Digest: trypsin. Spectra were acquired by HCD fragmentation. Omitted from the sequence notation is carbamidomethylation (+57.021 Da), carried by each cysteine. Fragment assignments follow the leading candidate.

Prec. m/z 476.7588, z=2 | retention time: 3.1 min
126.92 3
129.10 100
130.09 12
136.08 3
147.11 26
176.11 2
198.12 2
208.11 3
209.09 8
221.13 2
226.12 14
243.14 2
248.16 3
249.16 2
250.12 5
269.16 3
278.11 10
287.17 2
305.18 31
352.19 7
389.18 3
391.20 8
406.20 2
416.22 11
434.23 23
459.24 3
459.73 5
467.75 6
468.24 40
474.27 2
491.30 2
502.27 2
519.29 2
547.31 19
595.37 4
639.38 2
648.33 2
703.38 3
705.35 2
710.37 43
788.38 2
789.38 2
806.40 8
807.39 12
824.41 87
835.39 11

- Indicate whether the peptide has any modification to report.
  Modifications to report: none.

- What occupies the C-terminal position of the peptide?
  K = lysine.

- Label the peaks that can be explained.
  147.11 = y1 | 248.16 = y2 | 305.18 = y3 | 434.23 = y4 | 547.31 = y5 | 710.37 = y6 | 824.41 = y7 | 243.14 = b2 | 406.20 = b3 | 519.29 = b4 | 648.33 = b5 | 705.35 = b6 | 806.40 = b7 | 129.10 = y1-H2O | 130.09 = y1-NH3 | 287.17 = y3-H2O | 416.22 = y4-H2O | 807.39 = y7-NH3 | 226.12 = b2-NH3 | 389.18 = b3-NH3 | 502.27 = b4-NH3 | 788.38 = b7-H2O | 789.38 = b7-NH3 | 491.30 = a4 | 467.75 = prec-H2O(2+) | 468.24 = prec-NH3(2+) | 250.12 = int. NY-CO | 278.11 = int. NY | 391.20 = int. NYI | 136.08 = imm Y

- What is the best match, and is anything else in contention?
  KNYIEGTK - 99%

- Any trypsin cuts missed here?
  Yes, 1; the enzyme did not cut after K1.

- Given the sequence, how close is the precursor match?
  Since the calculated m/z is 476.7585, the error works out to +0.5 ppm.

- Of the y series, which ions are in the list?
  y1, y2, y3, y4, y5, y6 and y7.